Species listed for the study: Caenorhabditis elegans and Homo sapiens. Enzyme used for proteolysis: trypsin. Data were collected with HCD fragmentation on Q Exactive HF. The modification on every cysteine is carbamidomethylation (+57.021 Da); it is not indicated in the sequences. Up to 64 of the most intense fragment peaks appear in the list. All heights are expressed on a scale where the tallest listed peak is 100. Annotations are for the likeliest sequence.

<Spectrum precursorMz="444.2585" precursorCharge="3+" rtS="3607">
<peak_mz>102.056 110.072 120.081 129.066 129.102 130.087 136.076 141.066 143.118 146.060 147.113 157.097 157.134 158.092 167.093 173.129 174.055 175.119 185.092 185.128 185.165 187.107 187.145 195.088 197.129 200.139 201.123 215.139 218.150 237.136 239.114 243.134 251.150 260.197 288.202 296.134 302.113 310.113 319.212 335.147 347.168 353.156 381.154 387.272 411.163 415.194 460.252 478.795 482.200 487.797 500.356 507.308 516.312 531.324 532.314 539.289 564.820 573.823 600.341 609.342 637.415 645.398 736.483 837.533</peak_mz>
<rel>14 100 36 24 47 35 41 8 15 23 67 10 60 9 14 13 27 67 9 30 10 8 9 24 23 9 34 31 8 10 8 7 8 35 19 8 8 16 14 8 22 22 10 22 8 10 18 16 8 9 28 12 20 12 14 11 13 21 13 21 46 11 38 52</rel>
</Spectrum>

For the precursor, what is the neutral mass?
1329.754 Da, the result of (m/z minus 1.00728) times 3.

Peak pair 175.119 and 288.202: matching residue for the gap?
The gap amounts to 113.083; the matching residue is leucine or isoleucine (L/I) at residue mass 113.084.

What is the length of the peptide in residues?
It contains 12 residues.

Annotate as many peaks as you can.
175.119 = y1 +R, 288.202 = y2 +I, 387.272 = y3 +V, 500.356 = y4 +L, 637.415 = y5 +H, 319.212 = y5^2, 736.483 = y6 +V, 837.533 = y7 +T, 487.797 = y8^2 +H, 516.312 = y9^2 +G, 573.823 = y10^2 +D, 609.342 = y11^2 +A, 185.128 = b2 +IA, 158.092 = y1-NH3, 478.795 = y8-H2O^2, 507.308 = y9-H2O^2, 564.820 = y10-H2O^2, 600.341 = y11-H2O^2, 157.134 = a2, 167.093 = int. GH-CO, 173.129 = int. TV-CO, 195.088 = int. GH, 201.123 = int. TV, 237.136 = int. VH, 239.114 = int. HT, 251.150 = int. HL, 296.134 = int. GHT, 310.113 = int. DGH, 381.154 = int. ADGH, 411.163 = int. DGHT, 110.072 = H immonium

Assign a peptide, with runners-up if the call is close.
* IADGHTVHLVIR - confident

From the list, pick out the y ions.
y1, y2, y3, y4, y5, y6, y7, y8, y9, y10 and y11.

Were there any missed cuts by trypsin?
Zero missed sites.